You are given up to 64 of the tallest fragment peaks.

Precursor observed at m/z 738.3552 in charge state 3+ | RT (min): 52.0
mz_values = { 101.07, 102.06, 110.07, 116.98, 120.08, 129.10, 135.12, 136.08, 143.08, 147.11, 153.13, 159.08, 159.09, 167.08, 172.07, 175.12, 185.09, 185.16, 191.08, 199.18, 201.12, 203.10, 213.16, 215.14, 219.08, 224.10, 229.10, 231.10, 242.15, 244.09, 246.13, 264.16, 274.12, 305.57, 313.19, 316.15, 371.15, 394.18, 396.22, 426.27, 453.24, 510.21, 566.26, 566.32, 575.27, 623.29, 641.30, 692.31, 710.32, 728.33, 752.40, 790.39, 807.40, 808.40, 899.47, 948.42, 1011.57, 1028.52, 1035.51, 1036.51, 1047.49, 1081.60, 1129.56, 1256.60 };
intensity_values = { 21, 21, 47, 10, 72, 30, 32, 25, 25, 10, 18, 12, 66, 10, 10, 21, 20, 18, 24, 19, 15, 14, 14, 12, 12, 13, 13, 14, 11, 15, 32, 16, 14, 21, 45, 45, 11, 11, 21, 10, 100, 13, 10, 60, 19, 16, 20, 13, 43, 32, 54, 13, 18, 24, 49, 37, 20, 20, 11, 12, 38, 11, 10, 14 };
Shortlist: {"EGFGHLSPTGTTEFWLGNEK(+6)": "99%"}
Mods: a heavy SILAC label on K20 | Chemical formula: C94[13C]6H143N25O32 | Monoisotopic mass: 2212.0532 Da | Explained intensity: 54% | Bond coverage: 10 of 19 | Protein: Fibrinogen gamma chain (Fgg, Q8VCM7) | Precursor neutral mass: 2212.044 Da
Explained peaks:
102.06: a1+
110.07: Imm-H
120.08: Imm-F
135.12: y1-H2O+
153.13: y1+
159.08: a2+
159.09: Imm-W
167.08: internal SP-H2O
172.07: internal GN
185.09: internal SP
201.12: internal LS
203.10: internal TT
231.10: internal TE
244.09: internal NE
264.16: y2-H2O+
396.22: y3+
453.24: y4+
510.21: b5-H2O+
566.32: y5+
623.29: b6-H2O+
641.30: b6+
710.32: b7-H2O+
728.33: b7+
752.40: y6+
899.47: y7+
1028.52: y8+
1129.56: y9+

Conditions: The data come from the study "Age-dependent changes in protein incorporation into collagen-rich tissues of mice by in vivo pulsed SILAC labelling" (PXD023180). The specimen is from Mus musculus. Digest: trypsin. Ion dissociation was performed by HCD.